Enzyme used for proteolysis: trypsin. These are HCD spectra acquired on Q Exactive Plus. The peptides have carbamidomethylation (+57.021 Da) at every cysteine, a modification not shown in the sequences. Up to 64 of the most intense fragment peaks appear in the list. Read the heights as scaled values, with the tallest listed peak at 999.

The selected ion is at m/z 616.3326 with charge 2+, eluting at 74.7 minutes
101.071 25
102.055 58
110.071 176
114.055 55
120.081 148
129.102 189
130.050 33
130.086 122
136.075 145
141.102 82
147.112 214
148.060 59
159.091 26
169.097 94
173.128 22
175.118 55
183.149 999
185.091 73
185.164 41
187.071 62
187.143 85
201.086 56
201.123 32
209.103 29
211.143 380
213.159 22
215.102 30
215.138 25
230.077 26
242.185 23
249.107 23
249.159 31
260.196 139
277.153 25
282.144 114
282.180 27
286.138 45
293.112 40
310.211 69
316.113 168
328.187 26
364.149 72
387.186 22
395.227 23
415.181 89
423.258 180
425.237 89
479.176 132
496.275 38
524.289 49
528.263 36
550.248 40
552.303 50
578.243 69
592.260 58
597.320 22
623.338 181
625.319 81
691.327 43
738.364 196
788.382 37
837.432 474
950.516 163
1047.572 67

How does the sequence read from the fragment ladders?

Converting the precursor at m/z 616.3326 (2+) to neutral mass gives 1230.651 Da.

y series | from C-terminus | start H2O + H+ (19.018):
y1 147.112: +128.094 = K
y2 260.196: +113.084 = L/I
y3 423.258: +163.062 = Y
y4 552.303: +129.045 = E
y5 623.338: +71.035 = A
y6 738.364: +115.026 = D
y7 837.432: +99.068 = V
y8 950.516: +113.084 = L/I
y9 1047.572: +97.056 = P
The whole peptide (MH+) lies 184.09 above the last y ion, matching possibly P + S (order not shown)

We read the b series from the N-terminus, starting from a proton (1.007):
b1 114.055: +113.048 = A with the terminal +42.01
b2 185.091: +71.036 = A
b3 282.144: +97.053 = P
b4 395.227: +113.083 = L/I

Spectrum assigned to [+42.0106]-AAPIVDAEYLK (calc. 1230.650 Da). The ladders do not distinguish L from I.

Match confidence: 0.99
Identified fragments: Imm-E at 102.06, b_1 at 114.06, y_1-H2O at 129.10, y_1-NH3 at 130.09, Imm-Y at 136.08, y_1 at 147.11, b_2 at 185.09, y_2-H2O at 242.19, y_2 at 260.20, b_3 at 282.14, int(API) at 282.18, int(VDA) at 286.14, int(PIV) at 310.21, int(DAE) at 316.11, int(IVD) at 328.19, int(AEY) at 364.15, b_4 at 395.23, int(VDAE) at 415.18, y_3 at 423.26, int(PIVD) at 425.24, int(DAEY) at 479.18, int(PIVDA) at 496.28, y_9++ at 524.29, y_4 at 552.30, y_5 at 623.34, int(PIVDAE) at 625.32, y_6 at 738.36, y_7 at 837.43, y_8 at 950.52, y_9 at 1047.57